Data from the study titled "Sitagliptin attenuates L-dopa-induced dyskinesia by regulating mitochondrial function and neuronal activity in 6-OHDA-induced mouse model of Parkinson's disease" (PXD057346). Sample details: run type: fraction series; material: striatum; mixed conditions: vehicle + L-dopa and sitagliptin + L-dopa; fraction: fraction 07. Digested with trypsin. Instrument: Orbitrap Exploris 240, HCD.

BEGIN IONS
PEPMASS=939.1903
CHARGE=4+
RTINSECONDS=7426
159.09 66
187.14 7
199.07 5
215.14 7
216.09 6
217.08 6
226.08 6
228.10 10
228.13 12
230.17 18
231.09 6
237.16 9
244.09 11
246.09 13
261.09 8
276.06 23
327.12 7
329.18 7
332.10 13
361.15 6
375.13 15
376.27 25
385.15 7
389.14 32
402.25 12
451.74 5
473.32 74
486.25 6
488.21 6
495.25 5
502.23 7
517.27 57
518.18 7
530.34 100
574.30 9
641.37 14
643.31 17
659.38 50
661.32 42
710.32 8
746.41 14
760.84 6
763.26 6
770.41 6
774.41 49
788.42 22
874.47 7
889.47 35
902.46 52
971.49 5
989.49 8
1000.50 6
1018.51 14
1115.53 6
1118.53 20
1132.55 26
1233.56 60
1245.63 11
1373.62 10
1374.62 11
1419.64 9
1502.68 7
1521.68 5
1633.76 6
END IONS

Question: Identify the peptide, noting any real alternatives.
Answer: [TMT6plex]-ATDGSLQSEDWTLNMEIC[Carbamidomethyl]DIINETEEGPK[TMT6plex]
Certainty: high, 99%

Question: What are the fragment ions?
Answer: {"y1+": 376.27, "y2+": 473.32, "y2++": 237.16, "y3+": 530.34, "y4+": 659.38, "y5+": 788.42, "y6+": 889.47, "y7+": 1018.51, "y8+": 1132.55, "y9+": 1245.63, "b2+": 402.25, "b3+": 517.27, "b4+": 574.30, "b5+": 661.32, "b6+": 774.41, "b7+": 902.46, "b8+": 989.49, "b9+": 1118.53, "b10+": 1233.56, "b11+": 1419.64, "b13+": 1633.76, "y4-H2O+": 641.37, "y5-H2O+": 770.41, "y7-H2O+": 1000.50, "y8-NH3+": 1115.53, "y21-NH3++": 1374.62, "b5-H2O+": 643.31, "b8-H2O+": 971.49, "b12-H2O+": 1502.68, "a6+": 746.41, "a7+": 874.47, "int(TL-CO)": 187.14, "int(TD-H2O)": 199.07, "int(TL)": 215.14, "int(QS)": 216.09, "int(TD)": 217.08, "int(NE-H2O)": 226.08, "int(LN)": 228.13, "int(ET)": 231.09, "int(NE)": 244.09, "int(NM)": 246.09, "int(ME)": 261.09, "int(C[Carbamidomethyl]D)": 276.06, "int(SLQ)": 329.18, "int(SED)": 332.10, "int(NME)": 375.13, "int(IC[Carbamidomethyl]D)": 389.14, "int(LNME)": 488.21, "int(IC[Carbamidomethyl]DI)": 502.23, "int(SEDW)": 518.18, "imm W": 159.09, "tag ion": 230.17}

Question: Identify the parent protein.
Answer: TOM1-like protein 2 (Tom1l2, Q5SRX1), residues 20 to 48.

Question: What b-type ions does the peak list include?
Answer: b2, b3, b4, b5, b6, b7, b8, b9, b10, b11 and b13.

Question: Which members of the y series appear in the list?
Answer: y1, y2, y3, y4, y5, y6, y7, y8 and y9.

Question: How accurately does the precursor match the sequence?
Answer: The theoretical m/z is 939.2023, which gives an error of -12.8 ppm.